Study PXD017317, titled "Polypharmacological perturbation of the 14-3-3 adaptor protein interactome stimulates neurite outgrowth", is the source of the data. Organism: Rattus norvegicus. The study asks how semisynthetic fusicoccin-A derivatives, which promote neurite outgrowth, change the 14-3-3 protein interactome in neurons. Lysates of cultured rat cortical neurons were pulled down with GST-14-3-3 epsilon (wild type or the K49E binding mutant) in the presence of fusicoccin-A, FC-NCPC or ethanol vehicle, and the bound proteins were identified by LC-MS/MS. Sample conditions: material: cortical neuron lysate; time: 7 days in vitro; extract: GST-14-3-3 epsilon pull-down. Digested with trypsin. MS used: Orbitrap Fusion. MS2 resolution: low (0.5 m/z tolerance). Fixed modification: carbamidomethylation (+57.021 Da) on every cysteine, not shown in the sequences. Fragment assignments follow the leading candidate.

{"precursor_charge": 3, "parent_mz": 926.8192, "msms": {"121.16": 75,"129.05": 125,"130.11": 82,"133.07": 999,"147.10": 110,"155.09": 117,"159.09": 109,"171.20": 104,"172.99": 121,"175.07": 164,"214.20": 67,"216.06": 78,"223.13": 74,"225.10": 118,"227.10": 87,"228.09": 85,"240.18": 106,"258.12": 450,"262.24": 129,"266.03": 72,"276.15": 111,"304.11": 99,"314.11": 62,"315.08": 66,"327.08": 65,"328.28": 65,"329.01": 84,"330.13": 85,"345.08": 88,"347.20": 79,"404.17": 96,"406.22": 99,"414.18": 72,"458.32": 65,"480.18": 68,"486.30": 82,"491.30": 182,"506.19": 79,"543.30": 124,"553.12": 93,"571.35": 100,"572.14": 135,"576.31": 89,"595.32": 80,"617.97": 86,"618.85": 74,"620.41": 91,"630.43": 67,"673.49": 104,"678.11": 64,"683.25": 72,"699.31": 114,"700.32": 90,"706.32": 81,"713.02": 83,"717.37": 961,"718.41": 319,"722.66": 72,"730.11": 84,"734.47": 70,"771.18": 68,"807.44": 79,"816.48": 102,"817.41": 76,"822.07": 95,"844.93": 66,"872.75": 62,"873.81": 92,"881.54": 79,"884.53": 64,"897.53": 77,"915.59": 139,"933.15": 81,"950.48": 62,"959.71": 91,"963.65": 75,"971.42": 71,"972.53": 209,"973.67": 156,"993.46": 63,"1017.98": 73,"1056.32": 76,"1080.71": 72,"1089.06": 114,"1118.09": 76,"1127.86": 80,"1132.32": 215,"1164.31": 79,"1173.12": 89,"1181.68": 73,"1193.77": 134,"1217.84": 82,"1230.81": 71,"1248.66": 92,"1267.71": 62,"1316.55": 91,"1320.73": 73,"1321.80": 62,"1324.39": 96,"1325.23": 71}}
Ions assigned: 147.10 y1 +K; 347.20 y3 +SL; 491.30 y5 +SG; 620.41 y6 +E; 717.37 y7 +P; 816.48 y8 +V; 915.59 y9 +V; 458.32 y9(2+); 972.53 y10 +G; 1320.73 y13 +NSF; 175.07 b2 +SS; 276.15 b3 +T; 630.43 b7; 993.46 b10 +HLL; 673.49 b13(2+) +SHQ; 730.11 b14(2+) +I; 1316.55 b26(2+); 897.53 y9-18; 884.53 y17-18(2+); 1193.77 y23-18(2+); 258.12 b3-18; 414.18 b5-18; 404.17 y4 or a5; 718.41 y7 isotope; 973.67 y10 isotope; 1321.80 y13 isotope
ID: SSTVGPTHLLSHQINSFGVVPESGSLK (near certain, 99%)
Chemical formula: C122H196N34O40 | Explained intensity: 36% | Cleavages seen: 14 of 26 | Measured neutral mass: 2777.436 Da